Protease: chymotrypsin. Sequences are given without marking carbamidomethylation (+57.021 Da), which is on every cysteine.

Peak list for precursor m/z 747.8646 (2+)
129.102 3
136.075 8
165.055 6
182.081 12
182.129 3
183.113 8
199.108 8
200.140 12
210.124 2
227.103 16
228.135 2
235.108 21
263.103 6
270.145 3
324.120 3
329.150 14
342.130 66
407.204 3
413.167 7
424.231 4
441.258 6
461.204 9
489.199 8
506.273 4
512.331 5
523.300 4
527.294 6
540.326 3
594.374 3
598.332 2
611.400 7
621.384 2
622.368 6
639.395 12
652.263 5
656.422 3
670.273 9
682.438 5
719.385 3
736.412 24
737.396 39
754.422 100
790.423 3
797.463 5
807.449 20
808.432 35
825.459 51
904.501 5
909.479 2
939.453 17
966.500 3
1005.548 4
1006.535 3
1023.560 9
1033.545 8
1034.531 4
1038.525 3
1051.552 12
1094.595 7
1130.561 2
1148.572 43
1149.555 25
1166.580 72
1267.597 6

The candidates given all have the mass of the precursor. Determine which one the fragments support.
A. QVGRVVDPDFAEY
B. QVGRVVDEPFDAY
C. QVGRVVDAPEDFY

It's C: QVGRVVDAPEDFY. In terms of matched b and y ions, the counts are 8 for A, 7 for B and 12 for C.

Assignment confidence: firm
What each peak is: b7 at 754.422; b11 at 1166.580; internal PED at 342.130; b8 at 825.459; b11-H2O at 1148.572; b7-NH3 at 737.396; b8-NH3 at 808.432; b11-NH3 at 1149.555; b7-H2O at 736.412; internal DF-CO at 235.108; b8-H2O at 807.449; internal PE at 227.103; y2 at 329.150; y1 at 182.081; b10 at 1051.552; a2 at 200.140; b6 at 639.395; a10 at 1023.560; y5 at 670.273; internal PE-CO at 199.108; internal PEDF at 489.199; immonium Y at 136.075; b10-H2O at 1033.545; a6 at 611.400; internal DAPE at 413.167; b4 at 441.258; y11 at 1267.597; b6-NH3 at 622.368; internal DF at 263.103; a5 at 512.331; a8 at 797.463; b9-H2O at 904.501; y5-H2O at 652.263; b4-NH3 at 424.231; b5-NH3 at 523.300; b10-NH3 at 1034.531; b5 at 540.326; internal PED-H2O at 324.120; b2 at 228.135; b6-H2O at 621.384; b2-H2O at 210.124